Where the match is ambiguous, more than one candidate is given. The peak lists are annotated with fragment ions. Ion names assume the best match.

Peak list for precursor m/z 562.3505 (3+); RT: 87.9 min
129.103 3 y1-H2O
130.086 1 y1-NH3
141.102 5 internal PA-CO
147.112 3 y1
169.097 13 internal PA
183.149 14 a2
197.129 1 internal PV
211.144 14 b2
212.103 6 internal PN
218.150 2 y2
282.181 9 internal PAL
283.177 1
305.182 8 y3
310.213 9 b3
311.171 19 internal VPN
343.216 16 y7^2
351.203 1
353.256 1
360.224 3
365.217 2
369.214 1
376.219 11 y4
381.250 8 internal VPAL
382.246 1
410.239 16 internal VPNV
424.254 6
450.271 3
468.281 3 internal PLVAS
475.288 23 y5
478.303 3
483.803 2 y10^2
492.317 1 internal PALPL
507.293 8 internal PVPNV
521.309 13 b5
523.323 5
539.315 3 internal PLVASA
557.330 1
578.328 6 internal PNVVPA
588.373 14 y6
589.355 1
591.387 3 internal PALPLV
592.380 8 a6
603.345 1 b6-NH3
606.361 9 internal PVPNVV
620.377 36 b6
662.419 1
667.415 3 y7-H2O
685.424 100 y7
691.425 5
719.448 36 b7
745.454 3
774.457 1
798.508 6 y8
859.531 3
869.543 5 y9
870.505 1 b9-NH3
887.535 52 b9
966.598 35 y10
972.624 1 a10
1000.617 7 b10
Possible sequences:
- IPVPNVVPALPLVASAK (confidence 99%)
PTMs: none; Molecular formula: C80H137N19O20; Mass error: +0.6 ppm; Explained intensity: 93%; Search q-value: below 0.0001; Source protein: CMP/dCMP-type deaminase domain-containing protein (SMACR_06827, A0A8S8ZKZ7); Neutral mass: 1684.030 Da

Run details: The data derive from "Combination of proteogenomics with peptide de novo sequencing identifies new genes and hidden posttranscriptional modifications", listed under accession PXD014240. The sample was sourced from Sordaria macrospora. Digest: trypsin.